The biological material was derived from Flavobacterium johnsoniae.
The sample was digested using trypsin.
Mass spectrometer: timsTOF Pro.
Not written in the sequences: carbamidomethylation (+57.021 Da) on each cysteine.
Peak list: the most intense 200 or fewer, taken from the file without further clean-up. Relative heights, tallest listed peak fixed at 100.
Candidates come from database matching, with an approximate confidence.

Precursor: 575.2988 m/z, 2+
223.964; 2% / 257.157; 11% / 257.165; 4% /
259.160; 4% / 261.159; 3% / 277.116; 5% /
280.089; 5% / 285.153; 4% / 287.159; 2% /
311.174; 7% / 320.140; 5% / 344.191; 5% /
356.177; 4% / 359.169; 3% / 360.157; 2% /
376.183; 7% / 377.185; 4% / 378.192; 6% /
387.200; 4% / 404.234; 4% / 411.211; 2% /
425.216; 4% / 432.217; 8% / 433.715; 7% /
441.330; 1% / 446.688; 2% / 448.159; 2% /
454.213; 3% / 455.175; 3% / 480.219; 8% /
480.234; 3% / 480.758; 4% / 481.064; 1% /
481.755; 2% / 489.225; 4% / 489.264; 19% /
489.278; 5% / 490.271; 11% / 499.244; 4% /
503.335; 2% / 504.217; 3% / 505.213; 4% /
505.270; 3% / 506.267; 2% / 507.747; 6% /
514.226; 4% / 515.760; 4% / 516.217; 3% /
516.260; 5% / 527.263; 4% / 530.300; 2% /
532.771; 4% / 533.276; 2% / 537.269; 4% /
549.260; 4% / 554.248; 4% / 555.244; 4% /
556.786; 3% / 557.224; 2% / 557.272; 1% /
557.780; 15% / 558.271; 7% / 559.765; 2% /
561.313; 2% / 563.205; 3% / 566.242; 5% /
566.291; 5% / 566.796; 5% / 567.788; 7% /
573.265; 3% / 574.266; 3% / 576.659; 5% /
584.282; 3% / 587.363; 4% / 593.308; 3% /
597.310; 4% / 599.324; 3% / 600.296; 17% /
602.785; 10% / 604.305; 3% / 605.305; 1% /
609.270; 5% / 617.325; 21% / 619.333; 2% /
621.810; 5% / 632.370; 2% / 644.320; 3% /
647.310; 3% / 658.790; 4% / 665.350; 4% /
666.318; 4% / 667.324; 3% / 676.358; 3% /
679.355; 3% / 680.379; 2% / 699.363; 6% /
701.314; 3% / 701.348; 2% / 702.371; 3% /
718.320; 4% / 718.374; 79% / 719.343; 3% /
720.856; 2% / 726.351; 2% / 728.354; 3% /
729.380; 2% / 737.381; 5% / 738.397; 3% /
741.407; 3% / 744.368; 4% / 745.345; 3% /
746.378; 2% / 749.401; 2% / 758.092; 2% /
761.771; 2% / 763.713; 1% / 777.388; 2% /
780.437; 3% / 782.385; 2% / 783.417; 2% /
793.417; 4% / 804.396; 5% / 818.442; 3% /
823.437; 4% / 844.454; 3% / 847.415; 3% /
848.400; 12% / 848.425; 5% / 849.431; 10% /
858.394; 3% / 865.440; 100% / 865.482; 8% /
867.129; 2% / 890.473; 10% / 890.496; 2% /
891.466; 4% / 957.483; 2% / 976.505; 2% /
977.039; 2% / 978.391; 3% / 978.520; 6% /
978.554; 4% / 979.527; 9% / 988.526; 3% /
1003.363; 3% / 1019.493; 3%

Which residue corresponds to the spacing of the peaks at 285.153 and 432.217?
Gap 147.064: phenylalanine (F), residue mass 147.068.

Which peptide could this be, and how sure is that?
GNIFTQLNDK, 99%

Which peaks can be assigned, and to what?
a3 = 257.157 | int(IF) = 261.159 | b3 = 285.153 | y3 = 376.183 | b4 = 432.217 | y8-H2O^2+ = 480.758 | y4 = 489.264 | y4 isotope = 490.271 | parent-H2O^2+ = 566.291 | parent-NH3^2+ = 566.796 | y5-H2O = 599.324 | y5-NH3 = 600.296 | y5 = 617.325 | y6-NH3 = 701.348 | y6 = 718.374 | y7-H2O = 847.415 | y7-NH3 = 848.425 | y7 = 865.440 | y8 = 978.520

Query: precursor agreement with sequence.
The calculated value is m/z 575.2986, and the resulting error is +0.4 ppm.

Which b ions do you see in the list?
b3 and b4.

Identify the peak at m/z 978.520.
The ion y8 accounts for m/z 978.520: the last 8 residues (IFTQLNDK), charge 1+.

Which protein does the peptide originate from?
Phosphoglycerol transferase MdoB (SAMN05444388_1256, A0A1M6Y1X4), residues 596 to 605.